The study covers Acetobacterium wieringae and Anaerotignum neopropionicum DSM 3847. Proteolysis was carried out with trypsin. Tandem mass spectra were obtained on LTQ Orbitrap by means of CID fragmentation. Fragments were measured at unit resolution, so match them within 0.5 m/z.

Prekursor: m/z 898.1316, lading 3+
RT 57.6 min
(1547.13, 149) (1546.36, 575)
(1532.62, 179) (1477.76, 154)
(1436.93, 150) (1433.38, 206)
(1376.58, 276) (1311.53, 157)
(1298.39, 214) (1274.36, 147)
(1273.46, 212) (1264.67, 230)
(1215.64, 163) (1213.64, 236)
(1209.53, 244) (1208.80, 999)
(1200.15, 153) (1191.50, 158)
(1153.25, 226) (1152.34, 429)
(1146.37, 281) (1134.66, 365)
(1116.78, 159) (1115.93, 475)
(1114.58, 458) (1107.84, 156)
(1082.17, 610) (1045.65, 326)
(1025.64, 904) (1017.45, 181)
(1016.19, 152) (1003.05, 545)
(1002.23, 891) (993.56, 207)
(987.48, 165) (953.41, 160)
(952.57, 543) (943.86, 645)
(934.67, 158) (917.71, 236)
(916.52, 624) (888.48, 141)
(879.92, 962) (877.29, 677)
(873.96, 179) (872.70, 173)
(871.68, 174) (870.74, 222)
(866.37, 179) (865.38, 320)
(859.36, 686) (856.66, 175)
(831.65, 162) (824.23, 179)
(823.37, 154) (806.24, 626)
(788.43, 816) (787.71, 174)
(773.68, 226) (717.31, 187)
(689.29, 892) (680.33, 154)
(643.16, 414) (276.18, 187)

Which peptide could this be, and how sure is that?
  SLTDLIYAGSNAVAGLTEGAVNDAIEK, 0.99

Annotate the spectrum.
b25++ (1208.80) | y18++ (879.92) | y21++ (1025.64) | y6 (689.29) | b21++ (1002.23) | y7 (788.43) | y8 (859.36) | b8 (877.29) | y20++ (943.86) | b7 (806.24) | y9 (916.52) | y22++ (1082.17) | b20++ (952.57) | b24++ (1152.34) | b6 (643.16) | y10 (1045.65) | y11 (1146.37) | b14 (1376.58) | y9 iso1 (917.71) | b26-H2O++ (1264.67) | b16++ (773.68) | b26++ (1273.46) | y2 (276.18) | b15++ (717.31) | b17++ (824.23) | b25-H2O++ (1200.15)

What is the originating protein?
CO-methylating acetyl-CoA synthase (ACWI_29210, A0A1F2PET3, Acetobacterium wieringae), residues 2 to 28 (not unique: other genes encoding it, 1).